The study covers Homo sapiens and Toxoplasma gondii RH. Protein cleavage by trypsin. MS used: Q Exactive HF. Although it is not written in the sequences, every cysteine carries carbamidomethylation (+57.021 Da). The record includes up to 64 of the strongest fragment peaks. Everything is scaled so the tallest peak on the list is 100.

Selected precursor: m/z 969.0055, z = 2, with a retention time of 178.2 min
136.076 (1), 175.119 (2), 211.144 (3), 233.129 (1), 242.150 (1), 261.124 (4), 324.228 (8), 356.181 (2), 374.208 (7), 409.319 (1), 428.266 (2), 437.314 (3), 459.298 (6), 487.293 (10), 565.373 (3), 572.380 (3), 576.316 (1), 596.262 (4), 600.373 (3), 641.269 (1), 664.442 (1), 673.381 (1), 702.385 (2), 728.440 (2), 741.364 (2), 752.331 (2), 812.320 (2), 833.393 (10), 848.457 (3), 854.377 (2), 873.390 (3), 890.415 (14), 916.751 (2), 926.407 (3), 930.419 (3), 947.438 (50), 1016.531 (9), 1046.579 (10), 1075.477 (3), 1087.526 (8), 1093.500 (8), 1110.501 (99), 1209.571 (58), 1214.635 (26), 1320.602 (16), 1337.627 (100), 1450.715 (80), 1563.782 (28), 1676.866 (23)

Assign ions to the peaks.
175.12 -> y1 | 576.32 -> y5 | 833.39 -> y7 | 890.42 -> y8 | 947.44 -> y9 | 1110.50 -> y10 | 1209.57 -> y11 | 1337.63 -> y12 | 1450.72 -> y13 | 1676.87 -> y15 | 261.12 -> b2 | 374.21 -> b3 | 487.29 -> b4 | 600.37 -> b5 | 728.44 -> b6 | 873.39 -> y8-NH3 | 930.42 -> y9-NH3 | 1320.60 -> y12-NH3 | 233.13 -> a2 | 459.30 -> a4 | 572.38 -> a5 | 211.14 -> int. PL | 242.15 -> int. IQ | 324.23 -> int. PLL | 437.31 -> int. PLLI | 565.37 -> int. PLLIQ | 664.44 -> int. PLLIQV | 136.08 -> imm Y

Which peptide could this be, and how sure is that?
YPLLIQVYGGPCSQSVR, 99%